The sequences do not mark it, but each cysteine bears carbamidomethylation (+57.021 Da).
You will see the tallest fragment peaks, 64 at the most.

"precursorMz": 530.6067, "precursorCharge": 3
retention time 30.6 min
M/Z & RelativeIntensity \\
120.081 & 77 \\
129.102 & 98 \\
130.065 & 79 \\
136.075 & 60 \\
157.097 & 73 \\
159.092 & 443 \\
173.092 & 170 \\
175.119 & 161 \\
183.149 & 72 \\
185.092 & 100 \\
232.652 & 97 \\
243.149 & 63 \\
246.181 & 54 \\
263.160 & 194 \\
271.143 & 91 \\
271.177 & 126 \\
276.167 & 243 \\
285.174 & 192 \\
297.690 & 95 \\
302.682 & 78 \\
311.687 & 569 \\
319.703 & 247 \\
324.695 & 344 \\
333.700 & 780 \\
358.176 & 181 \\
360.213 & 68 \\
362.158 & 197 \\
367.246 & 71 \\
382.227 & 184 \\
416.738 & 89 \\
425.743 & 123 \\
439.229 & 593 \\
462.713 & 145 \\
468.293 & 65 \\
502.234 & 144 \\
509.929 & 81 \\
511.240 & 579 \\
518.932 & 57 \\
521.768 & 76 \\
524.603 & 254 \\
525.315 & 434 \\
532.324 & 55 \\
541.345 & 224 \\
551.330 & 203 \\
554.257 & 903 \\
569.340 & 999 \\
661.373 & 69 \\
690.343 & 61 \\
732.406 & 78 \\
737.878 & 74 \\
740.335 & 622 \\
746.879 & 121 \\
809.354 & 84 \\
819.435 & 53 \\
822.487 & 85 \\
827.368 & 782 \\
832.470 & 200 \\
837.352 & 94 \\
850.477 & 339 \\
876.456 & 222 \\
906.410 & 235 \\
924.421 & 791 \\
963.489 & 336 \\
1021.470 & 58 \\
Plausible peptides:
1. PLRTTPPSWDYTR: 99%
Modifications: none
Chemical formula: C72H108N20O21
Monoisotopic mass: 1588.7998 Da
Precursor mass error: -1.0 ppm
Neutral mass: 1588.798 Da
Residues whose order the peaks leave open: none
Peak labels:
Imm-Y	136.075
PS-28 internal	157.097
Imm-W	159.092
y(1)	175.119
a(2)	183.149
PS internal	185.092
y(2)	276.167
b(5)^2	285.174
b(6)-18^2	324.695
b(6)^2	333.700
y(5)-17^2	362.158
b(3)	367.246
b(7)^2	382.227
b(8)-18^2	416.738
b(8)^2	425.743
y(3)	439.229
y(7)^2	462.713
b(4)	468.293
y(8)-18^2	502.234
y(8)^2	511.240
p-18^3	524.603
a(5)	541.345
b(5)-18	551.330
y(4)	554.257
b(5)	569.340
y(11)^2	690.343
y(12)-18^2	737.878
y(5)	740.335
y(12)^2	746.879
y(6)-18	809.354
a(8)	822.487
y(6)	827.368
b(8)-18	832.470
b(8)	850.477
y(7)-18	906.410
y(7)	924.421
y(8)	1021.470

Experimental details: The sample: run type: standard. How were the ions fragmented? By HCD. Origin: chemical peptide synthesis.